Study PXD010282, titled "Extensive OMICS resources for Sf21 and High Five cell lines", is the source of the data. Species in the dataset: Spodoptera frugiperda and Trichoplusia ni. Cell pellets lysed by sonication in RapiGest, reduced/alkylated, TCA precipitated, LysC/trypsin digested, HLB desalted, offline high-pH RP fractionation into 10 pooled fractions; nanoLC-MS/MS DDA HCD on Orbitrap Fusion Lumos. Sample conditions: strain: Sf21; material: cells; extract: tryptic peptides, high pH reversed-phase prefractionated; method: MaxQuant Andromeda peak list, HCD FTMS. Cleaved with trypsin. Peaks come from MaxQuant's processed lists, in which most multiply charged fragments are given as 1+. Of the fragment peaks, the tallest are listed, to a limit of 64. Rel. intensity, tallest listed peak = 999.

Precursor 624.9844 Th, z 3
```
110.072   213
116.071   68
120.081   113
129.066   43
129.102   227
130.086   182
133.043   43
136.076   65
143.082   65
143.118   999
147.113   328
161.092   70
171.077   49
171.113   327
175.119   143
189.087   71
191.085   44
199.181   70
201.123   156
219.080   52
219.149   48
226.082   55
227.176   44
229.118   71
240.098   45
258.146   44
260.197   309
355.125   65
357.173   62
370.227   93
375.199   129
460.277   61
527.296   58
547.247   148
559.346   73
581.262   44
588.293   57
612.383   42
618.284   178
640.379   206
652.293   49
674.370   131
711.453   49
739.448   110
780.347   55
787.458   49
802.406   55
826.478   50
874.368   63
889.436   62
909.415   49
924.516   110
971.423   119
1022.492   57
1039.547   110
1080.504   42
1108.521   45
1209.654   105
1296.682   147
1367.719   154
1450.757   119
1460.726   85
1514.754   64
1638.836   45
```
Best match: AVSTM(ox)ASGIDHIDVAEIK
Confidence: almost certain
Chemical formula: C79H133N21O29S
Mass error: +0.8 ppm
Backbone bonds with an ion: 14 of 17
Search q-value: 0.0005
Measured neutral mass: 1871.931 Da
Fragment assignments:
- y1, 147.113
- y2, 260.197
- y4, 460.277
- y5, 559.346
- y6, 674.370
- y7, 787.458
- y8, 924.516
- y9, 1039.547
- y11, 1209.654
- y12, 1296.682
- y13, 1367.719
- y14, 1514.754
- b2, 171.113
- b3, 258.146
- y1-H2O, 129.102
- y1-NH3, 130.086
- y14-CH4SO, 1450.757
- y16-CH4SO, 1638.836
- b11-CH4SO, 1022.492
- a2, 143.118
- ST-CO internal, 161.092
- ST-H2O internal, 171.077
- ST internal, 189.087
- M(ox)A-CO internal, 191.085
- ID-CO internal, 201.123
- M(ox)A internal, 219.080
- ID internal, 229.118
- imm(H), 110.072